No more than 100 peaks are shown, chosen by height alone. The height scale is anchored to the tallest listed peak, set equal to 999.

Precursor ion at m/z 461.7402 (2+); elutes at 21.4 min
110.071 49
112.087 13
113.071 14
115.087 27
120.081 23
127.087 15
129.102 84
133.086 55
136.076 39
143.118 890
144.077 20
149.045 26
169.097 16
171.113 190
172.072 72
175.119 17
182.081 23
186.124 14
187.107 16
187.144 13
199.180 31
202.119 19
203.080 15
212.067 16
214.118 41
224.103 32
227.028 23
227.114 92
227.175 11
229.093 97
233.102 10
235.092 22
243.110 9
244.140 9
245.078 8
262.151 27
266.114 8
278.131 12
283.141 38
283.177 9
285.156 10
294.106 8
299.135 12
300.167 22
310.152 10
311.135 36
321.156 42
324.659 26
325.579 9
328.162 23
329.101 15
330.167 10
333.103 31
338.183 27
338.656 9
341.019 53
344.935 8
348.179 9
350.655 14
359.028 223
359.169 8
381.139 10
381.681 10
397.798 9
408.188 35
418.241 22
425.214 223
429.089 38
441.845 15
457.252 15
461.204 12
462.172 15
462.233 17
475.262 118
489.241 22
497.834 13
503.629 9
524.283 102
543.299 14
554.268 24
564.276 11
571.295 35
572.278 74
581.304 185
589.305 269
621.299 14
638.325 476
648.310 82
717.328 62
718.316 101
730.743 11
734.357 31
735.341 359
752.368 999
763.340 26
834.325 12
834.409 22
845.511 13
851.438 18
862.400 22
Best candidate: AVNGGVSRY, 99%
PTMs: none; Error: -1.1 ppm; Matched intensity: 64%; Cleavages seen: 8 of 8; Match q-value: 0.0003; Source protein: Dedicator of cytokinesis protein 4 (DOCK4, Q8N1I0); Measured neutral mass: 921.466 Da
Matched peaks: y(7)+ at 752.368, a(2)+ at 143.118, y(6)+ at 638.325, y(7)-NH3+ at 735.341, y(3)+ at 425.214, b(2)+ at 171.113, y(5)+ at 581.304, y(4)+ at 524.283, int(NGG) at 229.093, int(NG) at 172.072, y(2)-NH3+ at 321.156, int(VN) at 214.118, immonium Y at 136.076, y(3)-NH3+ at 408.188, y(7)-H2O+ at 734.357, y(2)+ at 338.183, y(1)+ at 182.081, int(VNGG) at 328.162, y(8)-NH3+ at 834.409, int(NG-CO) at 144.077, y(8)+ at 851.438, int(VS-H2O) at 169.097, int(VS) at 187.107, int(VN-CO) at 186.124, y(6)-NH3+ at 621.299, immonium R-NH3 at 112.087, y(5)-NH3+ at 564.276, b(3)+ at 285.156, int(SR) at 244.140

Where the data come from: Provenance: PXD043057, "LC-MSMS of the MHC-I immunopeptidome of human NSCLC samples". Species sampled: Homo sapiens. Sample conditions: material: lung tumor tissue; clinical group: non-small cell lung carcinoma; extract: MHC class I immunoprecipitation (W6/32), eluted peptides. The analysis was done without digesting the sample with a protease. Data were collected on orbitrap.